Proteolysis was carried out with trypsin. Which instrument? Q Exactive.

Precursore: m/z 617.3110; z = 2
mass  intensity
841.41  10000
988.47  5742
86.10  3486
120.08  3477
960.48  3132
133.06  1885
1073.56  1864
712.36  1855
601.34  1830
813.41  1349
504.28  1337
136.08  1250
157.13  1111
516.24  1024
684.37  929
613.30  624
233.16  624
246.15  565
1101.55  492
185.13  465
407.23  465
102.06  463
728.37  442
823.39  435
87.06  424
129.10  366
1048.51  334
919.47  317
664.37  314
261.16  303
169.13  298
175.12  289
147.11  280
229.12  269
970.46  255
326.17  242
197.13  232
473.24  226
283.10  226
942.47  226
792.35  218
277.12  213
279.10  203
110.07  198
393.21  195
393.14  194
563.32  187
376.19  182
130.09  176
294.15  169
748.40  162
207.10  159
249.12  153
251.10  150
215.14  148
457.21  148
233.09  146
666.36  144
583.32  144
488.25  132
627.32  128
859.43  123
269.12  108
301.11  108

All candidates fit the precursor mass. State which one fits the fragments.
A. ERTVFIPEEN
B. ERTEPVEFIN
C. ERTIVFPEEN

Answer: B

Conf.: firm
Fragment ions: 86.10 (imm L/I), 87.06 (imm N), 102.06 (a1), 120.08 (imm F), 133.06 (y1), 169.13 (internal PV-CO), 197.13 (internal PV), 229.12 (y2-NH3), 233.16 (internal FI-CO), 246.15 (y2), 249.12 (internal EF-CO), 261.16 (internal FI), 269.12 (b2-NH3), 277.12 (internal EF), 326.17 (internal EPV), 376.19 (y3-NH3), 393.21 (y3), 473.24 (internal PVEF), 488.25 (a4), 516.24 (b4), 613.30 (b5), 684.37 (a6), 712.36 (b6), 813.41 (a7), 823.39 (b7-H2O), 841.41 (b7), 960.48 (a8), 970.46 (b8-H2O), 988.47 (b8), 1073.56 (a9), 1101.55 (b9)